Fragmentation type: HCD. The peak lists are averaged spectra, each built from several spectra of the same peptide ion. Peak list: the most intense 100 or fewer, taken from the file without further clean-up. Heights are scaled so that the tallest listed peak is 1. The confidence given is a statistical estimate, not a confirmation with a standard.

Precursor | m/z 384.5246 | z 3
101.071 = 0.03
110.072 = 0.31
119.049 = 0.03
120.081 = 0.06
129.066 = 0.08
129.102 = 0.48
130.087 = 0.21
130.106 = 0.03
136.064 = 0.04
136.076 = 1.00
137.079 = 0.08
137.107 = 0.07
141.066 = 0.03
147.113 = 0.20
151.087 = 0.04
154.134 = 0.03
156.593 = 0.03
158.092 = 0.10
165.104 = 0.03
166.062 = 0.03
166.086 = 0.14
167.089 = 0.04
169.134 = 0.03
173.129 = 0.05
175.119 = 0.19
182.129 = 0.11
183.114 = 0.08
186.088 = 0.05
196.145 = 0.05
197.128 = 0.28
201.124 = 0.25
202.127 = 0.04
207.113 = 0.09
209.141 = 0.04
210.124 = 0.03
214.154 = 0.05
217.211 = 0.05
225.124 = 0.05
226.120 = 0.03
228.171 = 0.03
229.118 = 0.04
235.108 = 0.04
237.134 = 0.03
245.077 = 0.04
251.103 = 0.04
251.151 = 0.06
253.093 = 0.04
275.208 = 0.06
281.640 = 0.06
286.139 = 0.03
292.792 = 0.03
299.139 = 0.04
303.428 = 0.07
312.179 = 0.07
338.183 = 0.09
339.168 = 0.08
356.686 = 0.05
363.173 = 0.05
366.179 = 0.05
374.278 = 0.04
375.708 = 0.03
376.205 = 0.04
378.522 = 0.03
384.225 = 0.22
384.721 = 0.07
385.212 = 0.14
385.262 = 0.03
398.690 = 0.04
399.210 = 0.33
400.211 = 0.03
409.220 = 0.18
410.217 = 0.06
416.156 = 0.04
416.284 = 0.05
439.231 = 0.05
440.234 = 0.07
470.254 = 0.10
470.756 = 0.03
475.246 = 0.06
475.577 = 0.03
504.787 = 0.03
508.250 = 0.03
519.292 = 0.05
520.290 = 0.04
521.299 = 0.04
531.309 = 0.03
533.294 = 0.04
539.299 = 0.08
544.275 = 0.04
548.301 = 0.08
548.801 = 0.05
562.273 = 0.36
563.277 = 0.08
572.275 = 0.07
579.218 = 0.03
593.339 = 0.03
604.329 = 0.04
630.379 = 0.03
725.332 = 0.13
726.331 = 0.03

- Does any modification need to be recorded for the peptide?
  Nope.

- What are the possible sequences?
  QINAYYSHR - 99%

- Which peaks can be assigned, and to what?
  175.12 (y1), 312.18 (y2), 156.59 (y2++), 399.21 (y3), 562.27 (y4), 281.64 (y4++), 725.33 (y5), 363.17 (y5++), 398.69 (y6++), 158.09 (y1-NH3), 225.12 (b2-NH3), 338.18 (b3-H2O), 339.17 (b3-NH3), 409.22 (b4-H2O), 101.07 (a1), 214.15 (a2), 378.52 (precursor-H2O+++), 186.09 (int NA), 207.11 (int AY-CO), 235.11 (int AY), 251.10 (int YS), 110.07 (H immonium), 136.08 (Y immonium), 137.08 (Y immonium isotope), 400.21 (y3 isotope), 410.22 (b4-H2O isotope), 563.28 (y4 isotope), 726.33 (y5 isotope)

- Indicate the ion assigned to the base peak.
  mz=136.076; ion=Y immonium; description=the immonium ion of tyrosine

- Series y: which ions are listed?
  y1, y2, y3, y4, y5 and y6.